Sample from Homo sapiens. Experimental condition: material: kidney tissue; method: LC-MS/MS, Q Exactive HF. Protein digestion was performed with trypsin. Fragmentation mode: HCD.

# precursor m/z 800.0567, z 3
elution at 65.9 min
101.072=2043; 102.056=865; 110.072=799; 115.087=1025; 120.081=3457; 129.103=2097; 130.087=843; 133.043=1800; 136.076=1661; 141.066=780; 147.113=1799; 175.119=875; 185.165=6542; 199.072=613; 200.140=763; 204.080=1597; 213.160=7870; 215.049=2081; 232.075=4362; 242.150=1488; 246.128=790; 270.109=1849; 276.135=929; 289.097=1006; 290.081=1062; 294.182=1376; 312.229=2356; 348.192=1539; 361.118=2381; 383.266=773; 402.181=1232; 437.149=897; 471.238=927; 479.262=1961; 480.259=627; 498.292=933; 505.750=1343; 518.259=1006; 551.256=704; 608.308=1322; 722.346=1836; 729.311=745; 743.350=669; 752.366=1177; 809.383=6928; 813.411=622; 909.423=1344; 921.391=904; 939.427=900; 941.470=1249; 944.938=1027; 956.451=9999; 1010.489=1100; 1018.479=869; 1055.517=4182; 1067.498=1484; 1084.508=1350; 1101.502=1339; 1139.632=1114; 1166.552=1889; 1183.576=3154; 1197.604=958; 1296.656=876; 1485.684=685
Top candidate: IVVADSNNQC[+57.0215]IQVFSNEGQFK selected as M+1 (fairly confident)
PTMs: carbamidomethylation on C10; Chemical formula: C103H161N29O35S; Intensity explained: 64%; Source protein: Tripartite motif-containing protein 3 (TRIM3, O75382); Location: 500-520; Protein's organism: Homo sapiens
Marked peaks: Imm-Q (101.072), Imm-E (102.056), Imm-F (120.081), y_1-H2O (129.103), y_1-NH3 (130.087), Imm-C(cam) (133.043), y_1 (147.113), a_2 (185.165), b_2 (213.160), internal IQ (242.150), internal QF (276.135), internal QC[+57.0215] (289.097), y_2 (294.182), b_3 (312.229), b_4 (383.266), internal QC[+57.0215]I (402.181), y_4 (479.262), b_5 (498.292), y_5 (608.308), y_6 (722.346), y_7 (809.383), b_8 (813.411), y_8-NH3 (939.427), b_9 (941.470), y_8 (956.451), y_9 (1055.517), b_10 (1101.502), y_10-NH3 (1166.552), y_10 (1183.576), y_11 (1296.656)